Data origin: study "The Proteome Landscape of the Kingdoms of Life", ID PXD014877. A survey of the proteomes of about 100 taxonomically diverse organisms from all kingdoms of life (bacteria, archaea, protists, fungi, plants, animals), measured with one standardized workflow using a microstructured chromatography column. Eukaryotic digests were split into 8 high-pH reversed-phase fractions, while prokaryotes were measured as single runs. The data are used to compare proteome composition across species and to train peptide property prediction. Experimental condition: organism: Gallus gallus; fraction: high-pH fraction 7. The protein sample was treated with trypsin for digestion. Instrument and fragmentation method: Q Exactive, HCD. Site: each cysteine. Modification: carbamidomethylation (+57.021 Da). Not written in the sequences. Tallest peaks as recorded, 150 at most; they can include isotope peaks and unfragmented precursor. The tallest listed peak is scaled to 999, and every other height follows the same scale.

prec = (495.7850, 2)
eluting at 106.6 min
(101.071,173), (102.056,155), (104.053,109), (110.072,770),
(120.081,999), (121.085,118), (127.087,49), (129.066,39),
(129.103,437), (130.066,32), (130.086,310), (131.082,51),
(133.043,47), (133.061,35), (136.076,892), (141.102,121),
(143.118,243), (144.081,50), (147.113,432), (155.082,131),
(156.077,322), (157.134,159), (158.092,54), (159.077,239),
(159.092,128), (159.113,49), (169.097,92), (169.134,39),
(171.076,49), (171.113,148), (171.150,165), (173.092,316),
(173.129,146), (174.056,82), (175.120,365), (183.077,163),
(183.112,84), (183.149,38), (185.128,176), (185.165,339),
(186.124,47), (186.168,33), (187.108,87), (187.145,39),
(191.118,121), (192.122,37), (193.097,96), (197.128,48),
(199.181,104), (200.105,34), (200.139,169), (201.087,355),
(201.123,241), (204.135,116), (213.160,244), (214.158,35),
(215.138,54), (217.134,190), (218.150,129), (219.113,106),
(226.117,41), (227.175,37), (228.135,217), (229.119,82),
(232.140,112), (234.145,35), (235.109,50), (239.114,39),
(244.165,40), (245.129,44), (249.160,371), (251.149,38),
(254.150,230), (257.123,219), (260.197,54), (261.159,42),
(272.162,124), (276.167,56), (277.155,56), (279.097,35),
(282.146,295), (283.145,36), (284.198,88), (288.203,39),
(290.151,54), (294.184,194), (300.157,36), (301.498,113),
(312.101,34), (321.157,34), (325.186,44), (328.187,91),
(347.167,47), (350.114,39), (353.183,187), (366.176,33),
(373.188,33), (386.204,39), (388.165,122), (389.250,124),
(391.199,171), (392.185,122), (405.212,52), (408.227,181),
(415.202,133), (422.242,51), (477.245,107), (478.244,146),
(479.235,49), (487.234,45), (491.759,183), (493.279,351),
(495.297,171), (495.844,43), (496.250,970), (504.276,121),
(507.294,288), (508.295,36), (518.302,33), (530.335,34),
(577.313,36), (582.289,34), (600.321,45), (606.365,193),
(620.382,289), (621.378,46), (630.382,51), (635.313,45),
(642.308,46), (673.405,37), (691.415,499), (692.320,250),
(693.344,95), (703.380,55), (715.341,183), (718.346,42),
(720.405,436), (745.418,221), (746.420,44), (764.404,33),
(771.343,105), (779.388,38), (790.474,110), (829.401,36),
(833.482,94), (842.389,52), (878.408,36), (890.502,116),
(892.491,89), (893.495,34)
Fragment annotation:
147.113 → y1 +K
218.150 → y2 +A
408.227 → y3 +W[Trp->Kynurenin]
507.294 → y4 +V
254.150 → y4++
620.382 → y5 +L
691.415 → y6 +A
201.087 → b2 +EA
300.157 → b3 +V
129.103 → y1-H2O
130.086 → y1-NH3
200.139 → y2-H2O
201.123 → y2-NH3
391.199 → y3-NH3
183.077 → b2-H2O
282.146 → b3-H2O
353.183 → b4-H2O
102.056 → a1
173.092 → a2
272.162 → a3
284.198 → VAL internal
159.092 → immonium W
508.295 → y4 iso1
Shortlist:
- EAVALVW[Trp->Kynurenin]AK | 90%
Mods: oxidation to kynurenine on W7 | Molecular formula: C46H75N11O13 | Monoisotopic mass: 989.5546 Da | Share of listed intensity explained: 25% | Backbone bonds with an ion: 7 of 8 | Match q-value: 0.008 | Neutral mass: 989.555 Da | Residues whose order the peaks leave open: E1-A2